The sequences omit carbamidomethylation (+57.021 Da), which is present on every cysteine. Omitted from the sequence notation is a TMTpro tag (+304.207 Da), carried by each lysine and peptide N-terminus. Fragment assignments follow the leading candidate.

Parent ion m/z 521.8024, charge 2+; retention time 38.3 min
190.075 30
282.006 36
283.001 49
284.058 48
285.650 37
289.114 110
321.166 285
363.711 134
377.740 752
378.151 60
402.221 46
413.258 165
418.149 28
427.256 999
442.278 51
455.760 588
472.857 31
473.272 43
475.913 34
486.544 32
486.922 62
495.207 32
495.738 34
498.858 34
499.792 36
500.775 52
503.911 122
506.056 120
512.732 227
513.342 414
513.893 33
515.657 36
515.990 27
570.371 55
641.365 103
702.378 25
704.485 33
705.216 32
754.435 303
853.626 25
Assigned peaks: 190.075 is y2, 377.740 is b4^2, 402.221 is y4, 427.256 is b5^2, 442.278 is b1, 455.760 is b6^2, 473.272 is y5, 641.365 is b3, 754.435 is b4
Putative peptide: HQAIVGN (high, 98%)
Monoisotopic mass: 1041.5892 Da | Precursor mass error: +1.0 ppm | Cleavages seen: 6 of 6 | Precursor neutral mass: 1041.590 Da | Peptide ends: one end was not made by the enzyme | Order taken from the database: none

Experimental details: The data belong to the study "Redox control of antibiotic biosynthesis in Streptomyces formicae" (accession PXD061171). Source species: Streptomyces formicae. The study examines how the formicamycin biosynthetic gene cluster in Streptomyces formicae is regulated by its pathway-specific regulators, including the redox-sensitive MarR-family repressor ForJ. Whole-cell proteomics compared wild type with a forJ deletion mutant grown on solid medium, using TMT16plex multiplexing with high-pH reversed-phase fractionation. Sample conditions: material: whole-cell biomass; medium: SFM agar; time: 5 days growth. Enzyme: trypsin. The measurements used Orbitrap Eclipse as the mass spectrometer and CID for fragmentation.